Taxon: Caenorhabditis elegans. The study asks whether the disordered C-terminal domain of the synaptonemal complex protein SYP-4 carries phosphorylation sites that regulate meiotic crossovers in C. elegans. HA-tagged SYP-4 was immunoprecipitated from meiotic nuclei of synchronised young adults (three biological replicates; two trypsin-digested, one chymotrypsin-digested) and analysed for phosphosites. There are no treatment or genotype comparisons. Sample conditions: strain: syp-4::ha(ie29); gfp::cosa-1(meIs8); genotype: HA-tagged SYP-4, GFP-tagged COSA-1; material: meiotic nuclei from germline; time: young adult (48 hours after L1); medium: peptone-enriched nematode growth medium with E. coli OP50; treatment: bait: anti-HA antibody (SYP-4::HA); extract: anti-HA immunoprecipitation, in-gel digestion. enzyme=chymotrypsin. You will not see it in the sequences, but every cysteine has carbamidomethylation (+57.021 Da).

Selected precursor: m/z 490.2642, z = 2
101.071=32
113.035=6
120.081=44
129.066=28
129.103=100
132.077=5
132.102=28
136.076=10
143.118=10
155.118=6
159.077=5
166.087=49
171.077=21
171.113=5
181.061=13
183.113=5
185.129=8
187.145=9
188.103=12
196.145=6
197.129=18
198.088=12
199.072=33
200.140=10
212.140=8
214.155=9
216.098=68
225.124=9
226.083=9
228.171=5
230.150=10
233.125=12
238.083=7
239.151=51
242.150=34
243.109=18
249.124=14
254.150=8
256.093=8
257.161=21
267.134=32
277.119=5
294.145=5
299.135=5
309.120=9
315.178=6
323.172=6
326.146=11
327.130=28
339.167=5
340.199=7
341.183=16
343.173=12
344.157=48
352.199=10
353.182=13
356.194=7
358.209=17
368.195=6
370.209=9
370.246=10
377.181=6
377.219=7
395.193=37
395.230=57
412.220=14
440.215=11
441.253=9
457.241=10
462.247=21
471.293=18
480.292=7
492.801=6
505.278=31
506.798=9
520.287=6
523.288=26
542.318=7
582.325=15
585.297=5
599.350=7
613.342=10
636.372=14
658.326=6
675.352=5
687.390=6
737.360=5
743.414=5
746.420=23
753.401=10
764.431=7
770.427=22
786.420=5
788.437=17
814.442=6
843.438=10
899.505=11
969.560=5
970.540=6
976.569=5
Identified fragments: y1 +F at 166.087, y2 +T at 267.134, y3 +K at 395.230, y4 +Q at 523.288, y5 +I at 636.372, y6 +Q at 764.431, b2 +TN at 216.098, b3 +Q at 344.157, b4 +I at 457.241, b5 +Q at 585.297, b7 +KT at 814.442, y2-H2O at 249.124, y3-H2O at 377.219, y4-H2O at 505.278, y6-H2O at 746.420, b2-H2O at 198.088, b2-NH3 at 199.072, b3-H2O at 326.146, b3-NH3 at 327.130, b4-NH3 at 440.215, a2 at 188.103, internal QKT-H2O at 340.199, internal NQI at 356.194, internal QKT at 358.209, internal QIQ at 370.209, internal IQK at 370.246, internal IQKT at 471.293, Imm-Q at 101.071, Imm-F at 120.081
Peptide candidates:
1. TNQIQKTF (very strong, 99%)
Mods: none | Monoisotopic mass: 978.5134 Da | Matched intensity: 42% | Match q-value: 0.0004 | Protein's organism: Caenorhabditis elegans | Residues the ladder does not order: T1-N2